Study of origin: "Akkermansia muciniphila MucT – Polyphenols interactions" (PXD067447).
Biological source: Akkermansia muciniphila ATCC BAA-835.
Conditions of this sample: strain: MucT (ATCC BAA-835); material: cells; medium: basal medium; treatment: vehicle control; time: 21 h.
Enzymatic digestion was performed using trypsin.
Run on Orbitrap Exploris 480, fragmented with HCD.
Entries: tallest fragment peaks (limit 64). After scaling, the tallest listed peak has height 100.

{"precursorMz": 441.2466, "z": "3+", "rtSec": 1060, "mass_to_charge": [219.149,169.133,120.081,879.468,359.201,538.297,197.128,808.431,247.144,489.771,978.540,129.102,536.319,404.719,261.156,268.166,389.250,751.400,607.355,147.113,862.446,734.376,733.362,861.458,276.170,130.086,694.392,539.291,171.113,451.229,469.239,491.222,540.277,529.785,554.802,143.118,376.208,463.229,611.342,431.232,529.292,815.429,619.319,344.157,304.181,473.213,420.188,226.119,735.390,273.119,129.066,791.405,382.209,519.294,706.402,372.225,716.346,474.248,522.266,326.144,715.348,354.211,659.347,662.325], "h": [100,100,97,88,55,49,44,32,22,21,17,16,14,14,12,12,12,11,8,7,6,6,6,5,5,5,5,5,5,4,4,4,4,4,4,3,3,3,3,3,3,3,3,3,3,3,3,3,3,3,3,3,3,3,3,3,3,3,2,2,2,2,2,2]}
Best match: FVPVAGGSAFKNK (near certain, 99%)
Modifications: none; Calculated mass: 1320.7190 Da; Explained intensity: 90%; Source protein: Elongation factor G (fusA, B2UMU2); Position in protein: 276-288; Organism: Akkermansia muciniphila; Neutral mass: 1320.718 Da; Order not shown by the fragments: F1-V2
Fragment assignments: 120.08 [imm. F], 129.07 [internal AG], 129.10 [y1-H2O], 130.09 [y1-NH3], 143.12 [internal VA-CO], 147.11 [y1], 169.13 [internal VP-CO], 171.11 [internal VA], 197.13 [internal VP], 219.15 [a2], 247.14 [b2], 261.16 [y2], 268.17 [internal PVA], 273.12 [internal AGGS], 276.17 [internal FK], 304.18 [y5^2], 359.20 [y11^3], 372.23 [y3-NH3], 376.21 [y7^2], 382.21 [internal PVAGG], 389.25 [y3], 404.72 [y8^2], 431.23 [y9-H2O^2], 469.24 [internal PVAGGS], 489.77 [y10^2], 519.29 [y4-NH3], 529.29 [y11-H2O^2], 529.79 [y11-NH3^2], 536.32 [y4], 538.30 [y11^2], 607.36 [y5], 694.39 [y6], 734.38 [y7-NH3], 791.41 [y8-NH3], 808.43 [y8], 861.46 [y9-H2O], 862.45 [y9-NH3], 879.47 [y9], 978.54 [y10]